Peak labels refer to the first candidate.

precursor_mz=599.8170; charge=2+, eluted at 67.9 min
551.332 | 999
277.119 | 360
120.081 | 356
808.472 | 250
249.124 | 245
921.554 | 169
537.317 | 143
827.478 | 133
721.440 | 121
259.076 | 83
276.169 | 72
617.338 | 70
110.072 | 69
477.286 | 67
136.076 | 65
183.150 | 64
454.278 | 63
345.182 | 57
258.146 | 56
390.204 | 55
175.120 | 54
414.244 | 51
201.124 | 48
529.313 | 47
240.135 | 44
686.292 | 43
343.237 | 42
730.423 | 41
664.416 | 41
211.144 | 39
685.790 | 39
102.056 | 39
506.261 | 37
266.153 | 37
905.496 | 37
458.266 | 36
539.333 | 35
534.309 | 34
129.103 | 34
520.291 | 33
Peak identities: y(1) 175.120, y(5) 617.338, y(6) 730.423, y(7) 827.478, y(7)²⁺ 414.244, b(2) 259.076
Match: (pyro)-QM(ox)LPLNTNIR
Probability: 0.90
Modified residues: cyclisation to pyroglutamate on the N-terminus and oxidation on M2
Formula: C51H87N15O16S
Theoretical neutral mass: 1197.6176 Da
Precursor mass error: +1.5 ppm
Explained intensity: 10%
Bond coverage: 5 of 9
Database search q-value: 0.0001
Organism: Homo sapiens
Observed mass: 1197.619 Da
Order taken from the database: Q1-M2, N6-I9

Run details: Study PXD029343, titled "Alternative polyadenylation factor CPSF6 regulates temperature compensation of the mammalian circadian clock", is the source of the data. Sample species: Homo sapiens. Sample details: strain: U-2 OS; material: cells. Enzyme: trypsin. Instrument = Q Exactive HF; fragmentation = HCD.